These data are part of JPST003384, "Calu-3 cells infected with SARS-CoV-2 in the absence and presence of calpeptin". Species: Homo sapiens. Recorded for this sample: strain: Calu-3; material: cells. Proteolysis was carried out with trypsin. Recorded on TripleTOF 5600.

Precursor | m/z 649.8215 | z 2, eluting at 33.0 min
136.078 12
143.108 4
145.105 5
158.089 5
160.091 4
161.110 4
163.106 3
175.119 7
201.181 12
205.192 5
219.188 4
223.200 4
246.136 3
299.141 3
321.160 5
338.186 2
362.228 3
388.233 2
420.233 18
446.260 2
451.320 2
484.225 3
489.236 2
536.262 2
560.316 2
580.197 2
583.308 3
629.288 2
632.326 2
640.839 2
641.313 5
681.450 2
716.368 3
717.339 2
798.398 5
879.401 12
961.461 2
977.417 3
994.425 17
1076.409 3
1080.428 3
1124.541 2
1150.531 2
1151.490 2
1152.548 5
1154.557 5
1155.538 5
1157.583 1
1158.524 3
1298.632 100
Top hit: (itraq8)-DYSQYYR
Match probability: 98%
Formula: C52[13C]7H83N14[15N]O18
Theoretical neutral mass: 1297.6246 Da
Precursor error: +3.0 ppm
Explained intensity: 57%
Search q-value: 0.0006
Protein: Keratin, type I cytoskeletal 17 (KRT17, Q04695)
Position in protein: 130-136
Organism: Homo sapiens
Observed mass: 1297.628 Da
Fragment ions: 136.08 (imm. Y) | 175.12 (y1+) | 321.16 (y2-NH3+) | 338.19 (y2+) | 420.23 (b1+) | 484.23 (y3-NH3+) | 583.31 (b2+) | 641.31 (precursor-NH3++) | 798.40 (b4+) | 879.40 (y6+) | 961.46 (b5+) | 1124.54 (b6+) | 1298.63 (precursor+)